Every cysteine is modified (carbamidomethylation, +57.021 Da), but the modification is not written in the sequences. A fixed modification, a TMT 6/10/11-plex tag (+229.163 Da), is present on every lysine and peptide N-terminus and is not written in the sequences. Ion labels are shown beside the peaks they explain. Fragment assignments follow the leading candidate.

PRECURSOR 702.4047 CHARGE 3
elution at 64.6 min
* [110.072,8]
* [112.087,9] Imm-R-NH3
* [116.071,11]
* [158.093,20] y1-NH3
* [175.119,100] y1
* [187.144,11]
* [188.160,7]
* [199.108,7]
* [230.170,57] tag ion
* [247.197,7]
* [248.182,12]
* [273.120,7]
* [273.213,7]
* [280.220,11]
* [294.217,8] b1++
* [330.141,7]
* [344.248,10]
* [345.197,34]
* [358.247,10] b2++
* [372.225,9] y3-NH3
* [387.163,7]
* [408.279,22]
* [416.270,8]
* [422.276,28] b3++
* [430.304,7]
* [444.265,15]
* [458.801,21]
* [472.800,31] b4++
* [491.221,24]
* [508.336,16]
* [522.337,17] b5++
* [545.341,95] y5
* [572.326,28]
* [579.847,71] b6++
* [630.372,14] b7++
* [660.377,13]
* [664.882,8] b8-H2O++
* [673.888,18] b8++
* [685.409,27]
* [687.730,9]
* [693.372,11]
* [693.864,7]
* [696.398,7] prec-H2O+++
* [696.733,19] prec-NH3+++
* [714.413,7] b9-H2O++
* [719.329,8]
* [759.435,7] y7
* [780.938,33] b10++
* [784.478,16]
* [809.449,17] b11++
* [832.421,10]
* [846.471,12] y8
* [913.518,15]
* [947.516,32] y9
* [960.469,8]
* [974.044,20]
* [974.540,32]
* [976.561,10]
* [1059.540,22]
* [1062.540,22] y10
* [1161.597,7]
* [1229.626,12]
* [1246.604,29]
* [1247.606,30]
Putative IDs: {"KQQTVDTSVDGVTIR": 0.99}
Modifications: only the fixed ones; Chemical formula: C84[13C]8H159N23[15N]2O30; Calculated mass: 2104.1894 Da; Explained intensity: 53%; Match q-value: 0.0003; Neutral mass: 2104.192 Da

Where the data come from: The sample analysed here came from Felis catus. The study looks for serum protein biomarkers of feline primary cardiomyopathy with congestive heart failure. Serum from cats with cardiomyopathy and congestive heart failure, cats with asymptomatic cardiomyopathy and healthy cats was compared by TMT-based quantitative proteomics. Each run is a TMT sixplex pool of five samples plus a pooled internal standard. Digested with trypsin. The peptides were measured on Q Exactive.